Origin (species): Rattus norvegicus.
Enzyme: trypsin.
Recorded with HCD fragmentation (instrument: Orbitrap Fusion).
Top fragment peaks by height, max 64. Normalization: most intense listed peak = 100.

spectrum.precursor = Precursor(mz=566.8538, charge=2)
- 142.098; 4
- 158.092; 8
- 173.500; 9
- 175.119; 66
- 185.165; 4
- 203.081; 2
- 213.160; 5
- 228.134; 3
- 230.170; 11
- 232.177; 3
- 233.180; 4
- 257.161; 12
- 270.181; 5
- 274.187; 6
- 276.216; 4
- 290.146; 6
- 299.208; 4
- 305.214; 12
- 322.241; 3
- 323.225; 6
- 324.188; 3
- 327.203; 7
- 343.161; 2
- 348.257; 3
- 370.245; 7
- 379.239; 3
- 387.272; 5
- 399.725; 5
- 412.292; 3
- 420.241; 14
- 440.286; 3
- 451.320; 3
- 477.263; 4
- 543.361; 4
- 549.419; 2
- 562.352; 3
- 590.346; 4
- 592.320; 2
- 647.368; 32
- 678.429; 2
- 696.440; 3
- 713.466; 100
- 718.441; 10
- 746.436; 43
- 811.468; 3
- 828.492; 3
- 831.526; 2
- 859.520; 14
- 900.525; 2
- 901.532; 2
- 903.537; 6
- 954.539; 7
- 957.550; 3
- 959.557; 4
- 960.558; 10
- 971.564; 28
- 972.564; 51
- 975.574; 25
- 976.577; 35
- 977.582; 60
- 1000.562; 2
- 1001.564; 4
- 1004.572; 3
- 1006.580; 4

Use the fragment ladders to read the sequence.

With a charge of 2+, the precursor at m/z 566.8538 amounts to 1131.693 Da as a neutral molecule.

y ladder from the C-terminus, baseline water + proton = 19.018:
y1 175.119: +156.101 = R
y2 274.187: +99.068 = V
y3 387.272: +113.085 = L/I
y? 543.361: +156.089 = possibly R, or G + V
y? 713.466: +170.105 = possibly A + V, or G + L/I
From: last y ion; to: whole peptide (MH+); difference: 419.23 = D with the terminal +304.21

b fragments, read from the N-terminus, starting with one proton (1.007):
b1 420.241: +419.234 = D with the terminal +304.21
b2 477.263: +57.022 = G
b3 590.346: +113.083 = L/I
b4 647.368: +57.022 = G
b5 746.436: +99.068 = V
b6 859.520: +113.084 = L/I
(MH+ - H2O) less the final b ion: 255.17 = possibly R + V

The match is the peptide (tmtpro)-DGLGVIVR. Its calculated mass is 1131.694 Da. The ladders do not distinguish L from I.

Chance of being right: 99%
Peak identities:
  175.119 y1+
  274.187 y2+
  387.272 y3+
  543.361 y5+
  713.466 y7+
  420.241 b1+
  477.263 b2+
  590.346 b3+
  647.368 b4+
  746.436 b5+
  859.520 b6+
  158.092 y1-NH3+
  257.161 y2-NH3+
  370.245 y3-NH3+
  696.440 y7-NH3+
  562.352 a3+
  718.441 a5+
  831.526 a6+
  185.165 int VI-CO
  213.160 int VI
  228.134 int GLG
  270.181 int LGV
  327.203 int GLGV
  305.214 tag ion